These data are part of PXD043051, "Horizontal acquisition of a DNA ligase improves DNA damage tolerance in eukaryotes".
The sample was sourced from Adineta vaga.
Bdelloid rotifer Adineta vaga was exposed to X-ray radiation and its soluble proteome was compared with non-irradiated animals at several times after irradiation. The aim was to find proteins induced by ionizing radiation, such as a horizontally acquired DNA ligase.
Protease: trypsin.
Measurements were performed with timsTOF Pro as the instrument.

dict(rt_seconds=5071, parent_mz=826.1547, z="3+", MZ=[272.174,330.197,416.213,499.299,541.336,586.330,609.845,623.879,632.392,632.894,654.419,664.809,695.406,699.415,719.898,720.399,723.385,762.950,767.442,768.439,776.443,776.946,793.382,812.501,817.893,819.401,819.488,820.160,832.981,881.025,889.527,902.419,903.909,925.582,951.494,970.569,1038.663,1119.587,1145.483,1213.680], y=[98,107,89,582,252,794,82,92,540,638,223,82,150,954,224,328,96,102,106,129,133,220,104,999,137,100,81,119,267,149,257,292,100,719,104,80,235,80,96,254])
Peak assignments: 272.174 y2+, 499.299 y5+, 586.330 y6+, 699.415 y7+, 812.501 y8+, 925.582 y9+, 1038.663 y10+, 632.392 y12++, 1213.680 b13+, 719.898 b15++, 776.443 b16++, 832.981 b17++, 889.527 b18++, 623.879 y12-NH3++, 767.442 b16-H2O++, 632.894 y12++ 13C, 720.399 b15++ 13C, 776.946 b16++ 13C
Leading candidate: GKEVILSAGTIGSPQLLLLSGIGPR
ID confidence: 90%
PTMs: none
Monoisotopic mass: 2475.4425 Da
Precursor mass error: -0.1 ppm
Share of listed intensity explained: 73%
Backbone bonds with an ion: 8 of 24
Order not shown by the fragments: G1-S13, P14-Q15, G21-G23, P24-R25